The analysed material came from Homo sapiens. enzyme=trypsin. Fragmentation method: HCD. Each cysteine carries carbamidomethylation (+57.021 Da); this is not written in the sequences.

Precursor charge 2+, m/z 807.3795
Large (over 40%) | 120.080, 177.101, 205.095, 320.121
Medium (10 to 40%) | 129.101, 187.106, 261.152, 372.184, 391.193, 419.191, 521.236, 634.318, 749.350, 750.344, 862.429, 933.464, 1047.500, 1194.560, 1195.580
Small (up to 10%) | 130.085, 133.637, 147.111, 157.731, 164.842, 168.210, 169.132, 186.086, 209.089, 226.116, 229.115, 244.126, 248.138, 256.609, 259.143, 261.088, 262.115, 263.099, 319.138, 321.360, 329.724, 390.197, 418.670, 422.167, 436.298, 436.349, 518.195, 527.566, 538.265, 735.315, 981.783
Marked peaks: 147.111 y1 +K; 261.152 y2 +N; 390.197 y3 +E; 521.236 y4 +M; 634.318 y5 +L; 749.350 y6 +D; 862.429 y7 +L; 933.464 y8 +A; 1047.500 y9 +N; 1194.560 y10 +F; 205.095 b2 +GF; 320.121 b3 +D; 419.191 b4 +V; 129.101 y1-H2O; 130.085 y1-NH3; 244.126 y2-NH3; 372.184 y3-H2O; 177.101 a2; 391.193 a4; 186.086 internal-NA; 229.115 internal-LD; 261.088 internal-ME; 262.115 internal-FN; 263.099 internal-FD; 120.080 imm. F
Suggested sequence: GFDVFNALDLMENK via the M+1 peak
Confidence: fairly confident, 90%
Also possible: none in contention
Mods: none
Matched intensity: 80%
Measured neutral mass: 1612.744 Da (M+1 peak)
Residues whose order the peaks leave open: G1-F2